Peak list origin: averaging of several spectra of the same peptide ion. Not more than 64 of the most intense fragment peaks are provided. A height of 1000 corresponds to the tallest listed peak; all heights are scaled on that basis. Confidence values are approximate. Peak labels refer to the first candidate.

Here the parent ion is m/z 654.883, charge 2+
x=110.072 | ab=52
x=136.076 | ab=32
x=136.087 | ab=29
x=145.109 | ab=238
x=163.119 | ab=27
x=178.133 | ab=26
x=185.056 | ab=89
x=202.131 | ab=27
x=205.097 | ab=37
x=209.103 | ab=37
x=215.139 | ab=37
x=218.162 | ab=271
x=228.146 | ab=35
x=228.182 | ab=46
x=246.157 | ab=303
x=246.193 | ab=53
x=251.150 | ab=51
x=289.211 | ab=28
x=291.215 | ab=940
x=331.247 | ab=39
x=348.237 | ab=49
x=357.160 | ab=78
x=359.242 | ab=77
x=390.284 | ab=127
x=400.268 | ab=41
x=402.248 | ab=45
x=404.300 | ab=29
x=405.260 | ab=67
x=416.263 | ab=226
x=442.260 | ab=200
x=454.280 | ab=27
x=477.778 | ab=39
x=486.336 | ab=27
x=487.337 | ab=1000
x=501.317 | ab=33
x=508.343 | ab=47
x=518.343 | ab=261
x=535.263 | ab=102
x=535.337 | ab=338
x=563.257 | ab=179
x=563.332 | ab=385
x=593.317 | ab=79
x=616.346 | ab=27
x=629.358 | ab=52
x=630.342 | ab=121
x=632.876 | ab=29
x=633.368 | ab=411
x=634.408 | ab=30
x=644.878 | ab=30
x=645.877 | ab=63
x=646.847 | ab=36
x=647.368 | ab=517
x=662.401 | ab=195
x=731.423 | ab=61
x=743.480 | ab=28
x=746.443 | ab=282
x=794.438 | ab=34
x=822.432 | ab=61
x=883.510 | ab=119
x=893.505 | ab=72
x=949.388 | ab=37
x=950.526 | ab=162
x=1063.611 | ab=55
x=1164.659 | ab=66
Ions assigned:
291.215 → y1
390.284 → y2
487.337 → y3
647.368 → y4
746.443 → y5
893.505 → y6
950.526 → y7
1063.611 → y8
246.157 → b1
359.242 → b2
416.263 → b3
563.332 → b4
662.401 → b5
822.432 → b6
629.358 → y4-H2O
630.342 → y4-NH3
218.162 → a1
331.247 → a2
535.337 → a4
634.408 → a5
794.438 → a6
645.877 → precursor-H2O++
205.097 → internal GF
357.160 → internal VC[Carbamidomethyl]P
145.109 → whole tag
Candidate: [iTRAQ4plex]-TIGFVC[Carbamidomethyl]PVK[iTRAQ4plex]
Est. probability: 0.99
Molecular formula: C55[13C]6H101N13[15N]2O14S | Calculated mass: 1307.7515 Da | Cleavages seen: 8 of 8 | Order taken from the database: none

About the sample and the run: This sample is of Plasmodium falciparum origin. Fragmented by HCD.